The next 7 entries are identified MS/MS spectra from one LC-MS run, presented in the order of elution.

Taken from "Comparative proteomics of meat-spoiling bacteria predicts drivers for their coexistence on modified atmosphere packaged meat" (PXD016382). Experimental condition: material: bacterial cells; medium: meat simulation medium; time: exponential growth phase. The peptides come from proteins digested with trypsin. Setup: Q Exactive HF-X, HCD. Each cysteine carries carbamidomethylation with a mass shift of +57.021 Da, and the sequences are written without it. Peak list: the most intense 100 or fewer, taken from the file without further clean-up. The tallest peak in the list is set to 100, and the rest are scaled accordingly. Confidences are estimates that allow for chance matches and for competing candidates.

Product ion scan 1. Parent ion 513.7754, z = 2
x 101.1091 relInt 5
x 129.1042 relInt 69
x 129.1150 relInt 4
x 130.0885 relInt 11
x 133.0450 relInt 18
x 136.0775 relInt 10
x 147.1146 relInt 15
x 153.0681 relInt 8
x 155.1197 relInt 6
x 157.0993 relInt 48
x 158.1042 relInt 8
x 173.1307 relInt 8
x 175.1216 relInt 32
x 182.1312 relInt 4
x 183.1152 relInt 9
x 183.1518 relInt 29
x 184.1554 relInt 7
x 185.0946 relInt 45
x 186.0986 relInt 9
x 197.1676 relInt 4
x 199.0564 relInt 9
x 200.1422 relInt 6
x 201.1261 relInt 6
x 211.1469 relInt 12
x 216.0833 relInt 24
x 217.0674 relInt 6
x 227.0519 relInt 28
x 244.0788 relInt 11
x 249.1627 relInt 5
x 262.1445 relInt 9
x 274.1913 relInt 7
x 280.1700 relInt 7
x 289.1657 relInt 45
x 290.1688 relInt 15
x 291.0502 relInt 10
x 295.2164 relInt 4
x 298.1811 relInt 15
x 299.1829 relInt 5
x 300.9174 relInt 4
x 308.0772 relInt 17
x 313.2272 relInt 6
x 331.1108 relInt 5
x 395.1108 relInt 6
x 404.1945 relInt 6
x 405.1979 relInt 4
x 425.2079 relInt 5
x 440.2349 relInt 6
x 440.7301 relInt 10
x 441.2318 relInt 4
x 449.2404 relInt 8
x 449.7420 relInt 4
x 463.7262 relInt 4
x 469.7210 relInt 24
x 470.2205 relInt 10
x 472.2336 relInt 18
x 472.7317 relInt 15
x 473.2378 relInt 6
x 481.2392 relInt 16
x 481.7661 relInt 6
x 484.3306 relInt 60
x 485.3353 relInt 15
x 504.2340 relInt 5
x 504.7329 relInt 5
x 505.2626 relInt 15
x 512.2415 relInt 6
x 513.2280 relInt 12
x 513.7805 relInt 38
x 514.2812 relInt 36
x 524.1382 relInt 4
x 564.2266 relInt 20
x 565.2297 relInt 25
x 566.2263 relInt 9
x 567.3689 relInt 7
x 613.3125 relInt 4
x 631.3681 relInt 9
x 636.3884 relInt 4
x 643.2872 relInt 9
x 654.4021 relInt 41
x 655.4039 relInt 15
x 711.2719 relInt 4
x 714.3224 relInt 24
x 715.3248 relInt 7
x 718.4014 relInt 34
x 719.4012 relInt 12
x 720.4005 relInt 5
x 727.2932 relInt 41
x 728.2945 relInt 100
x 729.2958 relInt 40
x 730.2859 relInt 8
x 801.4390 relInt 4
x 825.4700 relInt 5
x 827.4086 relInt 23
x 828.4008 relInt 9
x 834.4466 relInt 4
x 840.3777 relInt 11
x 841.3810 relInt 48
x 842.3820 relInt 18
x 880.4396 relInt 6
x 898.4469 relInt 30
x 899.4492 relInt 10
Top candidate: KAIAMSYDK 0.98
Share of listed intensity explained: 18%
Cleavages seen: 7 of 8
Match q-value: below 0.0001
Fragment annotation: 147.1146 y1, 262.1445 y2, 425.2079 y3, 643.2872 y5, 714.3224 y6, 827.4086 y7, 898.4469 y8, 200.1422 b2, 313.2272 b3, 880.4396 b8, 129.1042 y1-H2O, 130.0885 y1-NH3, 182.1312 b2-H2O, 183.1152 b2-NH3, 295.2164 b3-H2O, 101.1091 a1, 505.2626 precursor-NH3²⁺, 136.0775 imm. Y, 715.3248 y6+i, 899.4492 y8+i
Likely co-fragmented peptide: SPIYCDNR, 2+, precursor 512.74. Ions: 175.1216 y1, 185.0946 b2, 289.1657 y2, 298.1811 b3, 404.1945 y3, 564.2266 y4, 727.2932 y5, 840.3777 y6

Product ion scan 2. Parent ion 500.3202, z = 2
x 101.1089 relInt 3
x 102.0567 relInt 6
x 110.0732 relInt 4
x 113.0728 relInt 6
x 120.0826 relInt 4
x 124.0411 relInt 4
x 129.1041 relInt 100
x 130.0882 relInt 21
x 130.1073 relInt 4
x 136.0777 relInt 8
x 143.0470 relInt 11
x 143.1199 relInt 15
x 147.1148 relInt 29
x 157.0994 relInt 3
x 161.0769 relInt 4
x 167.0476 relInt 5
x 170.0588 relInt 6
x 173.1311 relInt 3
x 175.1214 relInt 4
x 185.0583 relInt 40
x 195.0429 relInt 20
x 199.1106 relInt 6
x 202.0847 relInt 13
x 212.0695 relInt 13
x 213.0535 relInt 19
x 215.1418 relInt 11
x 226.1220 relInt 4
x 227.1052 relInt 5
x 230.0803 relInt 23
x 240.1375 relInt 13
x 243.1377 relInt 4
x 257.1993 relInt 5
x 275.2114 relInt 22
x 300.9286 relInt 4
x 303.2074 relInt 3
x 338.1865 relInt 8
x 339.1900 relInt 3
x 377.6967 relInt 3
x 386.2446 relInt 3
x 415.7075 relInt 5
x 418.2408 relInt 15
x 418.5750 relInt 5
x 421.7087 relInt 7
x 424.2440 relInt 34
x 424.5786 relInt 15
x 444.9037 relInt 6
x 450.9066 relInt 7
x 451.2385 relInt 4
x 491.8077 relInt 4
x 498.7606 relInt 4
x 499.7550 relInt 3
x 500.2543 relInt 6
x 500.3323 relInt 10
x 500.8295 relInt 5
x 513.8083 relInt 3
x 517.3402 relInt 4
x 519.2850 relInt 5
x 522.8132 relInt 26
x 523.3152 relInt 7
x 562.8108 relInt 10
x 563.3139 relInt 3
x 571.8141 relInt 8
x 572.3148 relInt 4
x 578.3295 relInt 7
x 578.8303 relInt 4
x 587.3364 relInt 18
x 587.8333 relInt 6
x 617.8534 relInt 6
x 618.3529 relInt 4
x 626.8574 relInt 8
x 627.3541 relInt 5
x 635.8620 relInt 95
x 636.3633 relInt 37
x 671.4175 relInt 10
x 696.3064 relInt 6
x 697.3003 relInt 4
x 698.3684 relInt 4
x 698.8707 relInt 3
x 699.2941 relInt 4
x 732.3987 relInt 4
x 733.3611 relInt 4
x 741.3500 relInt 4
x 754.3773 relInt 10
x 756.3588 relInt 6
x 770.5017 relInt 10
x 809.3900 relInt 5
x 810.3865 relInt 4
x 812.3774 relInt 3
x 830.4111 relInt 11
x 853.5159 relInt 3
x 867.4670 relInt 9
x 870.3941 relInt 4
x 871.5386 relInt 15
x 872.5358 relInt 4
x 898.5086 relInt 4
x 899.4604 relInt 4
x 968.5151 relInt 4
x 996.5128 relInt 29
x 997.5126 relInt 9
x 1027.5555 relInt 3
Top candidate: KTVGPTIGVK 0.90
Share of listed intensity explained: 20%
Cleavages seen: 6 of 9
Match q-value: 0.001
Protein match: Deoxyribose-phosphate aldolase (deoC, A0AAW8RDN6)
Fragment annotation: 147.1148 y1, 303.2074 y3, 517.3402 y5, 671.4175 y7, 871.5386 y9, 386.2446 b4, 853.5159 b9, 129.1041 y1-H2O, 130.0882 y1-NH3, 101.1089 a1, 491.8077 precursor-NH3²⁺, 130.1073 y1-H2O+i, 872.5358 y9+i

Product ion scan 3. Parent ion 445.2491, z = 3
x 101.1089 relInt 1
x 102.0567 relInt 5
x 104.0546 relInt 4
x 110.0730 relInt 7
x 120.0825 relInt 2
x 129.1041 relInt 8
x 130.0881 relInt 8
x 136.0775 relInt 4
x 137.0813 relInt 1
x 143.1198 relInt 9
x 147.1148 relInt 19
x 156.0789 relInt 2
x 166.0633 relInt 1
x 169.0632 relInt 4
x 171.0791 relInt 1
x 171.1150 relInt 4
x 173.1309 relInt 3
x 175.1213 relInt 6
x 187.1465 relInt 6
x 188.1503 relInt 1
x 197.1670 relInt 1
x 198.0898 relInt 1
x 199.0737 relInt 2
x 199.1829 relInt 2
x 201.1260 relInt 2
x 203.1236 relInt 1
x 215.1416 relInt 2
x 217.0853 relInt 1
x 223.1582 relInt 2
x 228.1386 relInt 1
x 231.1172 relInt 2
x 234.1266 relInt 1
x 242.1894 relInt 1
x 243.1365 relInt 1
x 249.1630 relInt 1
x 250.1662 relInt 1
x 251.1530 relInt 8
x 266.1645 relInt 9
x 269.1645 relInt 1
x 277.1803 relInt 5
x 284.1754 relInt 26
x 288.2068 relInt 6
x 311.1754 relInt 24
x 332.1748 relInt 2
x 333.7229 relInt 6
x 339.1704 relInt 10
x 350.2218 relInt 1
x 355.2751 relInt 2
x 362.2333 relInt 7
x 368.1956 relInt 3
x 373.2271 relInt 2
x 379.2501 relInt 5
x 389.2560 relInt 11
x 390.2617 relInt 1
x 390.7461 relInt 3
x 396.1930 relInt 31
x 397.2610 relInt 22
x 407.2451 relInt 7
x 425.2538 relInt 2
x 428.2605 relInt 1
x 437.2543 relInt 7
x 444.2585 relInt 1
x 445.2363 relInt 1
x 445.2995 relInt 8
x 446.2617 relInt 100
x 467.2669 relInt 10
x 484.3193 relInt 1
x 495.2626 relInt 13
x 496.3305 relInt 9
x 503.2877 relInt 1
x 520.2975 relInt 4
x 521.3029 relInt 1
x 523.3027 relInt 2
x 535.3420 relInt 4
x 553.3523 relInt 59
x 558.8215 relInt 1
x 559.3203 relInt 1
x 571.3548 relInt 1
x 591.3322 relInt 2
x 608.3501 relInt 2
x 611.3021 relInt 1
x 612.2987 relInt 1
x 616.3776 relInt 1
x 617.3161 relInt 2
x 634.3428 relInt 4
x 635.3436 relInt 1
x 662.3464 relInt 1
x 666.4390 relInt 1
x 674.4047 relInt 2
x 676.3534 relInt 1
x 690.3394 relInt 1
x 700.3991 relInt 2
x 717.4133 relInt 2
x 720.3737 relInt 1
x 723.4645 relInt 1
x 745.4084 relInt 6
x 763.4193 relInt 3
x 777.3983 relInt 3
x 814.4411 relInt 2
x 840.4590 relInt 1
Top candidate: KLIESENMTLR 0.90
Share of listed intensity explained: 9%
Cleavages seen: 9 of 10
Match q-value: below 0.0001
Protein match: Uncharacterized protein (CKN69_11470, A0A2R8A1N8)
Fragment annotation: 175.1213 y1, 288.2068 y2, 389.2560 y3, 520.2975 y4, 634.3428 y5, 242.1894 b2, 355.2751 b3, 484.3193 b4, 571.3548 b5, 700.3991 b6, 814.4411 b7, 617.3161 y5-NH3, 101.1089 a1, 102.0567 imm. E, 104.0546 imm. M, 390.2617 y3+i, 521.3029 y4+i, 635.3436 y5+i

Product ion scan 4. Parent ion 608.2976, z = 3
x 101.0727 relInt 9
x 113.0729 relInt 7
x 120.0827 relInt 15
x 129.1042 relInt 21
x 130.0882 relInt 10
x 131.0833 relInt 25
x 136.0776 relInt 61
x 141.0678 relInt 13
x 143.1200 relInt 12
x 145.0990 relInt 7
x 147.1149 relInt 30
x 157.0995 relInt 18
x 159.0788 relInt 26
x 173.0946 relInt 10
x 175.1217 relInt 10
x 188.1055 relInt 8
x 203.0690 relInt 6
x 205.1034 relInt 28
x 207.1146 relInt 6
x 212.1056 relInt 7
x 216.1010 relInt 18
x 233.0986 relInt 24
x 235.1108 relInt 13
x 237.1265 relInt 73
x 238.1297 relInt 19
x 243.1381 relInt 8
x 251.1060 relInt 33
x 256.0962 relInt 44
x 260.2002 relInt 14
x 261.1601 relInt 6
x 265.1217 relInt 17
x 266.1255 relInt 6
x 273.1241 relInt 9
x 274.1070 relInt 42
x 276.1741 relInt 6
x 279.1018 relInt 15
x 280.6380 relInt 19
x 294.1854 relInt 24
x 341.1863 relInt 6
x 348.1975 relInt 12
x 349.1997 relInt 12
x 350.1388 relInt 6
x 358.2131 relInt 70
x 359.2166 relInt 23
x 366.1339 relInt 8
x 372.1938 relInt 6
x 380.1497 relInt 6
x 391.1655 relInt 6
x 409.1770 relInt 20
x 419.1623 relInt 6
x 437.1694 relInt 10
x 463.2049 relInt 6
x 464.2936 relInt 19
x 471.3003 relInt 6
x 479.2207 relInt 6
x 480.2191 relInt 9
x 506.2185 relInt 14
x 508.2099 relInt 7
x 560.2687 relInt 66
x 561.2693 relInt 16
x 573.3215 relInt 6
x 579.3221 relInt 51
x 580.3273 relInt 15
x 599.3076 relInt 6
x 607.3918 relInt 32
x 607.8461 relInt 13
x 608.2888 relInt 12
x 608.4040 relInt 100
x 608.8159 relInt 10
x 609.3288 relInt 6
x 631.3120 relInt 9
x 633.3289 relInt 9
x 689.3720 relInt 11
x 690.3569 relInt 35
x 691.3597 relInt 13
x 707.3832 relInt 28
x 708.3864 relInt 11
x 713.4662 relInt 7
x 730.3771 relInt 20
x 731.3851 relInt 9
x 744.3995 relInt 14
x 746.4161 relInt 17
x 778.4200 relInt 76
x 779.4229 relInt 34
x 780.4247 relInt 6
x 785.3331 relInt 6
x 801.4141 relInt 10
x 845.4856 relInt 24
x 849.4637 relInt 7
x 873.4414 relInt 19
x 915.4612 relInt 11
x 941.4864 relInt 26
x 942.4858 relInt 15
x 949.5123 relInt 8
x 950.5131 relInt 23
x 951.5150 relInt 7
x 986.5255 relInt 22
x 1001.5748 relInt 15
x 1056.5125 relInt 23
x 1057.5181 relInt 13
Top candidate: ATSNSFSNVNAGLPCGAR 0.90
Share of listed intensity explained: 11%
Cleavages seen: 6 of 17
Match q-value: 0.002
Fragment annotation: 175.1217 y1, 560.2687 y5, 280.6380 y5²⁺, 730.3771 y7, 801.4141 y8, 915.4612 y9, 173.0946 b2, 599.3076 y12-H2O²⁺, 145.0990 a2, 120.0827 imm. F, 561.2693 y5+i, 731.3851 y7+i
Likely co-fragmented peptide: NTGVVLETEVR, 2+, precursor 608.84. Ions: 216.1010 b2, 273.1241 b3, 372.1938 b4, 633.3289 y5, 746.4161 y6, 845.4856 y7, 1001.5748 y9

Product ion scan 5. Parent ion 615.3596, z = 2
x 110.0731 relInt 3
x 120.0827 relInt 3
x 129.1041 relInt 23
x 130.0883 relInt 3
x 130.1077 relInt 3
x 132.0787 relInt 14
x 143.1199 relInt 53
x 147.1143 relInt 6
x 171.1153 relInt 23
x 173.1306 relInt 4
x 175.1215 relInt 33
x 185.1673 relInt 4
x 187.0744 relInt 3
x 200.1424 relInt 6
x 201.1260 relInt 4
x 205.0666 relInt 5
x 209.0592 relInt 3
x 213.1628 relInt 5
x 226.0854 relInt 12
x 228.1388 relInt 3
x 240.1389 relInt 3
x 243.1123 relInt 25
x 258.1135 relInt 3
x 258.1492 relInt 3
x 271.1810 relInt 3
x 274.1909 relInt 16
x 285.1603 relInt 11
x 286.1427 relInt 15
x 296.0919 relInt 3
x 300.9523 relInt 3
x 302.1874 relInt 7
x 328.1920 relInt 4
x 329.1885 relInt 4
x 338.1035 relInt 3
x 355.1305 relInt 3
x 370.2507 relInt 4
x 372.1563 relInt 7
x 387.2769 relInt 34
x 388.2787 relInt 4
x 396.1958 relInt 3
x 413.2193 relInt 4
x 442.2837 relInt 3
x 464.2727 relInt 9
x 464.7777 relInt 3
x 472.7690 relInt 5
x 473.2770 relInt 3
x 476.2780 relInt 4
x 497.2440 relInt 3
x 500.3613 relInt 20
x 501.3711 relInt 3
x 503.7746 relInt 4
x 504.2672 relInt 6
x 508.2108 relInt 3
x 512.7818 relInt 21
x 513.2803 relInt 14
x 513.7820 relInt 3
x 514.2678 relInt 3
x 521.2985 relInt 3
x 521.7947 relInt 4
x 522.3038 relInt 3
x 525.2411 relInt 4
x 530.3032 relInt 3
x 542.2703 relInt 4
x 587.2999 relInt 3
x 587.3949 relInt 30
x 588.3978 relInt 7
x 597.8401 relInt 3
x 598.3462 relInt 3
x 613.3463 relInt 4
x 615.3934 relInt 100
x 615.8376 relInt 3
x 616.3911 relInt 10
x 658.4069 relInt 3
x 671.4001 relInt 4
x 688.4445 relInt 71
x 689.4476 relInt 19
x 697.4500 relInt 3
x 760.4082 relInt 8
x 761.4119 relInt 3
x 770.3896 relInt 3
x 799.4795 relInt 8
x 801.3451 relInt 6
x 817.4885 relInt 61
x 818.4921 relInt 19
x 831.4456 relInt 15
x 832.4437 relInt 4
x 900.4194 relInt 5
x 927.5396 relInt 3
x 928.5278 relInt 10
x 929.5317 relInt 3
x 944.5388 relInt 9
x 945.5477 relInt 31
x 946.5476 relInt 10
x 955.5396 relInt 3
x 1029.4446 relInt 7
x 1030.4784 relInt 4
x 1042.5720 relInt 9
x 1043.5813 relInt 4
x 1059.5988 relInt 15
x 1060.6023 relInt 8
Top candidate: GLNQETSILVR 0.90
Share of listed intensity explained: 59%
Cleavages seen: 9 of 10
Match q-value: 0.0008
Protein match: Asparagine--tRNA ligase (asnS, A0AAW8RH71)
Fragment annotation: 175.1215 y1, 274.1909 y2, 387.2769 y3, 500.3613 y4, 587.3949 y5, 688.4445 y6, 817.4885 y7, 945.5477 y8, 473.2770 y8²⁺, 1059.5988 y9, 530.3032 y9²⁺, 171.1153 b2, 285.1603 b3, 413.2193 b4, 370.2507 y3-NH3, 799.4795 y7-H2O, 927.5396 y8-H2O, 928.5278 y8-NH3, 464.2727 y8-H2O²⁺, 1042.5720 y9-NH3, 521.2985 y9-H2O²⁺, 396.1958 b4-NH3, 525.2411 b5-NH3, 143.1199 a2, 173.1306 int. SI-CO, 185.1673 int. LV-CO, 200.1424 int. LN-CO, 201.1260 int. SI, 213.1628 int. LV, 228.1388 int. LN, 243.1123 int. NQ, 258.1135 int. QE, 372.1563 int. NQE, 388.2787 y3+i, 464.7777 y8-H2O²⁺+i, 588.3978 y5+i, 689.4476 y6+i, 818.4921 y7+i, 929.5317 y8-NH3+i, 946.5476 y8+i, 1043.5813 y9-NH3+i, 1060.6023 y9+i
Likely co-fragmented peptide: ADVLAFHDTLK, 2+, precursor 615.34. Ions: 147.1143 y1, 187.0744 b2, 286.1427 b3, 476.2780 y4, 760.4082 y6, 831.4456 y7, 944.5388 y8

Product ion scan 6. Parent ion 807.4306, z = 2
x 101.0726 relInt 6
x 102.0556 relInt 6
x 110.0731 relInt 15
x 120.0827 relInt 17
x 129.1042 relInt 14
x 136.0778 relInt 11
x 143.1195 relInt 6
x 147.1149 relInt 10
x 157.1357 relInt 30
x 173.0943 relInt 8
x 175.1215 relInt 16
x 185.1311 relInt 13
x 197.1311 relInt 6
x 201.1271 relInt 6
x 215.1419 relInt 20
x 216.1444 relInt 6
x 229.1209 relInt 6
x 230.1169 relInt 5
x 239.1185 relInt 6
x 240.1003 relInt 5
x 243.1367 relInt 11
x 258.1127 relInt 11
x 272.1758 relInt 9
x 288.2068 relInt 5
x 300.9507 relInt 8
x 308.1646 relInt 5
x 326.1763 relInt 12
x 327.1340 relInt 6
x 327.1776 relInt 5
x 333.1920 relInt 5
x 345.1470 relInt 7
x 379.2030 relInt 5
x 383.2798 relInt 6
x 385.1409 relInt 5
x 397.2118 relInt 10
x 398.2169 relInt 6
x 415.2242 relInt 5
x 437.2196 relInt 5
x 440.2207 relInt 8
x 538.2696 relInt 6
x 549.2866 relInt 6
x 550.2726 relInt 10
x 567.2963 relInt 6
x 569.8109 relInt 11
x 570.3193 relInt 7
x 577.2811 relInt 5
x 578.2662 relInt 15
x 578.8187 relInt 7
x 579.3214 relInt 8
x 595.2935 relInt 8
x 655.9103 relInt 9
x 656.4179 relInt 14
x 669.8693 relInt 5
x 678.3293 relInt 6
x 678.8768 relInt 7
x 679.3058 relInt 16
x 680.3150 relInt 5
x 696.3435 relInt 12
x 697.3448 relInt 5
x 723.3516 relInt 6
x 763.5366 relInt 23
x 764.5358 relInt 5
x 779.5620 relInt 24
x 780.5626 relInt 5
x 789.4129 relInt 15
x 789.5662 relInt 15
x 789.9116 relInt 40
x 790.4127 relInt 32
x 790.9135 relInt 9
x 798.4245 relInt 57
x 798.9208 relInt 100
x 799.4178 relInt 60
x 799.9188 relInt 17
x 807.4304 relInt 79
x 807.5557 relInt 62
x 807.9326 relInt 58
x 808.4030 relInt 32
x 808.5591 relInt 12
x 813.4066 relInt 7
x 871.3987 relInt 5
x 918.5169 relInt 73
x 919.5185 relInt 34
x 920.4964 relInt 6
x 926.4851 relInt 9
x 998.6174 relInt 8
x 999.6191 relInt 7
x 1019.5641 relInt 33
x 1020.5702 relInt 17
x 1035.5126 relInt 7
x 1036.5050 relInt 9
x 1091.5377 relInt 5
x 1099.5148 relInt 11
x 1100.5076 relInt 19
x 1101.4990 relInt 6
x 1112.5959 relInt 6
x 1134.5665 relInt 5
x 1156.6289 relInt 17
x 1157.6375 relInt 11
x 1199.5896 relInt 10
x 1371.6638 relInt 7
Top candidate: QESLHTPIEFVTGR 0.99
Share of listed intensity explained: 53%
Cleavages seen: 8 of 13
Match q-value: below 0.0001
Fragment annotation: 175.1215 y1, 333.1920 y3, 918.5169 y8, 1019.5641 y9, 1156.6289 y10, 578.8187 y10²⁺, 678.8768 y12²⁺, 258.1127 b2, 345.1470 b3, 595.2935 b5, 696.3435 b6, 1035.5126 b9, 569.8109 y10-H2O²⁺, 669.8693 y12-H2O²⁺, 240.1003 b2-H2O, 327.1340 b3-H2O, 440.2207 b4-H2O, 577.2811 b5-H2O, 578.2662 b5-NH3, 678.3293 b6-H2O, 679.3058 b6-NH3, 101.0726 a1, 230.1169 a2, 567.2963 a5, 798.4245 precursor-H2O²⁺, 798.9208 precursor-NH3²⁺, 807.4304 precursor²⁺, 102.0556 imm. E, 110.0731 imm. H, 120.0827 imm. F, 579.3214 y10²⁺+i, 680.3150 b6-NH3+i, 697.3448 b6+i, 799.4178 precursor-NH3²⁺+i, 799.9188 precursor-NH3²⁺+2i, 807.9326 precursor²⁺+i, 919.5185 y8+i, 1020.5702 y9+i, 1157.6375 y10+i
Likely co-fragmented peptide: EITAVDLM[Oxidation]NATFDR, 2+, precursor 806.40. Ions: 243.1367 b2, 415.2242 b4, 437.2196 y3, 538.2696 y4, 723.3516 y6

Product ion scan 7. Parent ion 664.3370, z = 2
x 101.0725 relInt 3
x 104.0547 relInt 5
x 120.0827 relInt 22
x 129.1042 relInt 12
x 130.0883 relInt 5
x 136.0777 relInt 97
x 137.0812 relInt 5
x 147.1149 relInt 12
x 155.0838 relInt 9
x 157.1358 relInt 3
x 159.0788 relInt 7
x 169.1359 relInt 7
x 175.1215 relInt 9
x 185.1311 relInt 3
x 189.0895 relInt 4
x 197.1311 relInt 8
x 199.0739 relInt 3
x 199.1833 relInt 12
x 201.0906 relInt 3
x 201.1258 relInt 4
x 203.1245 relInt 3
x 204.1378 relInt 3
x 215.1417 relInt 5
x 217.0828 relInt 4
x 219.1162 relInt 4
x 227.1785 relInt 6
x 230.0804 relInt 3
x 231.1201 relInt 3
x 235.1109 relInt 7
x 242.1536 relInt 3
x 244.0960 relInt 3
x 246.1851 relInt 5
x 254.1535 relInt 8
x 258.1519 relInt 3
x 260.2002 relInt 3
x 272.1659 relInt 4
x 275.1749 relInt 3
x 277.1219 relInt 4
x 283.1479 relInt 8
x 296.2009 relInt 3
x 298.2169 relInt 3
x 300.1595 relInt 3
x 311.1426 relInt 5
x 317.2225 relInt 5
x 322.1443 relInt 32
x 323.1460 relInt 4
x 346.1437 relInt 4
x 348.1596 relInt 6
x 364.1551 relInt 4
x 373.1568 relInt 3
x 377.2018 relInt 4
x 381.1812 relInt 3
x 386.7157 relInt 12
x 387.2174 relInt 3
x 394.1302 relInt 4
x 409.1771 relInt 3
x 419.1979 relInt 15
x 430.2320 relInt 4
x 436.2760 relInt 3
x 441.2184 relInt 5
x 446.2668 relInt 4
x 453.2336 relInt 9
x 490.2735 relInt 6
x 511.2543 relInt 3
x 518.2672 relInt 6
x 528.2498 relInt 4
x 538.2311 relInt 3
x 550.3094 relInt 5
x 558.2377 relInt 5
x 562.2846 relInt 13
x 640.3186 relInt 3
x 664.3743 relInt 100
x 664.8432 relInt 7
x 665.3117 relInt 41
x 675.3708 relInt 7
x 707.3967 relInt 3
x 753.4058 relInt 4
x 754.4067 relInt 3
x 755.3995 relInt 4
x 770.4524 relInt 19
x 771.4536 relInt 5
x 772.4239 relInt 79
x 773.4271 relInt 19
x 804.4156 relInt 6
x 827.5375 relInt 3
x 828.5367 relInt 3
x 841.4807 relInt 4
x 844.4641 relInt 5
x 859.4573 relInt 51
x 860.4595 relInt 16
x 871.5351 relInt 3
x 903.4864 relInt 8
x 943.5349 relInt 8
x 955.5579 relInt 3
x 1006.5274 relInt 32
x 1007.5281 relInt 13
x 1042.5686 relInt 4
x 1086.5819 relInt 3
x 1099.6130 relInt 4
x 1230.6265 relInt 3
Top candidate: TGYFSPLGQMAR 0.99
Share of listed intensity explained: 48%
Cleavages seen: 8 of 11
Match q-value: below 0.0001
Fragment annotation: 175.1215 y1, 377.2018 y3, 562.2846 y5, 675.3708 y6, 772.4239 y7, 386.7157 y7²⁺, 859.4573 y8, 430.2320 y8²⁺, 1006.5274 y9, 159.0788 b2, 322.1443 b3, 755.3995 y7-NH3, 235.1109 int. FS, 283.1479 int. YF-CO, 311.1426 int. YF, 101.0725 imm. Q, 104.0547 imm. M, 120.0827 imm. F, 136.0777 imm. Y, 137.0812 imm. Y+i, 323.1460 b3+i, 387.2174 y7²⁺+i, 773.4271 y7+i, 860.4595 y8+i, 1007.5281 y9+i